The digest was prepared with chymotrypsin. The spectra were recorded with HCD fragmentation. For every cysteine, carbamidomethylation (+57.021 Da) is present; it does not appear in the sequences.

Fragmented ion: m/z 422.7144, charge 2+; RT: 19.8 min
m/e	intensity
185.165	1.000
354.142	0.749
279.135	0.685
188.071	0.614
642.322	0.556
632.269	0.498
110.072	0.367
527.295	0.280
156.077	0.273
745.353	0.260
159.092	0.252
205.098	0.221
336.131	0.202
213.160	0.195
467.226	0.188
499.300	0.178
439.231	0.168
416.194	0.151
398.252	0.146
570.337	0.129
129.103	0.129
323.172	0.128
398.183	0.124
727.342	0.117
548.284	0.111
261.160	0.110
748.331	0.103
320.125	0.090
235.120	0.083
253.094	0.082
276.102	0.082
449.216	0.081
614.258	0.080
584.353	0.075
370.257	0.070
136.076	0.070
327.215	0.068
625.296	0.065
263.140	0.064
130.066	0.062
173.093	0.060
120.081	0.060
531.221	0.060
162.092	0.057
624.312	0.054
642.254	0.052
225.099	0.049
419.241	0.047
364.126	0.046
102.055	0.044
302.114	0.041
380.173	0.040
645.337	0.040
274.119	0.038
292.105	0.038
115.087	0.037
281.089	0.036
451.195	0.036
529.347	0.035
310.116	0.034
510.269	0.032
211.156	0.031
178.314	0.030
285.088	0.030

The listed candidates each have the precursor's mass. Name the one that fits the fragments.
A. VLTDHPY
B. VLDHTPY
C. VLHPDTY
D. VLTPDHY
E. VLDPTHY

A fits best. How many b and y ions does each candidate match? 6 for A, 4 for B, 3 for C, 4 for D and 3 for E.

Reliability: 99%
Assigned peaks:
279.135 → y2+
416.194 → y3+
531.221 → y4+
632.269 → y5+
745.353 → y6+
213.160 → b2+
398.183 → y3-H2O+
614.258 → y5-H2O+
727.342 → y6-H2O+
548.284 → b5-H2O+
645.337 → b6-H2O+
323.172 → b6-H2O++
185.165 → a2+
336.131 → internal TDH-H2O
354.142 → internal TDH
451.195 → internal TDHP
467.226 → internal LTDH
110.072 → imm H
136.076 → imm Y